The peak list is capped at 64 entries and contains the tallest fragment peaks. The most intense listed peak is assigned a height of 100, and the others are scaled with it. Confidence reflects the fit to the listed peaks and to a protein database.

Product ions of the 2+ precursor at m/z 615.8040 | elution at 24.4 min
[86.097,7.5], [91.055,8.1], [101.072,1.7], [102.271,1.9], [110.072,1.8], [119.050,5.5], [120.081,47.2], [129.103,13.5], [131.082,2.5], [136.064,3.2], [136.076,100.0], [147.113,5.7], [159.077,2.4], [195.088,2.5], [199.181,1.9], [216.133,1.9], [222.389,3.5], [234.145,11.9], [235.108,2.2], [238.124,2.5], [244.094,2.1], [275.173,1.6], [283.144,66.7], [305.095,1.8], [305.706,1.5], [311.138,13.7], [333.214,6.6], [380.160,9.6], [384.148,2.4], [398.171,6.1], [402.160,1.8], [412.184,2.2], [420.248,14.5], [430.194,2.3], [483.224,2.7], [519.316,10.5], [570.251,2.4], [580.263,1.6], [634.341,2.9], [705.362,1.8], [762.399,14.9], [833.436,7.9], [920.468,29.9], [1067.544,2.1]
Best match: YFSAGADVSVSK - confident, 99%
Modifications: none
Molecular formula: C55H83N13O19
Explained intensity: 86%
Bonds covered: 10 of 11
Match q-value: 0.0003
Taxon: Sordaria macrospora
Observed mass: 1229.593 Da
Residues the ladder does not order: G5-A6
Explained peaks: 120.08: imm. F | 129.10: y1-H2O | 131.08: int(SA-CO) | 136.08: imm. Y | 147.11: y1 | 159.08: int(SA) | 216.13: y2-H2O | 234.15: y2 | 235.11: int(FS) | 244.09: int(GAD) | 283.14: a2 | 311.14: b2 | 333.21: y3 | 380.16: b3-H2O | 398.17: b3 | 420.25: y4 | 519.32: y5 | 634.34: y6 | 762.40: y8 | 833.44: y9 | 920.47: y10 | 1067.54: y11

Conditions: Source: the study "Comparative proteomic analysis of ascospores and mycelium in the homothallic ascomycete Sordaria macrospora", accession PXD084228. Species: Sordaria macrospora. Conditions of this sample: genotype: wild type; medium: SWG medium. Digest: trypsin. Precursors were fragmented using HCD; instrument: Q Exactive HF.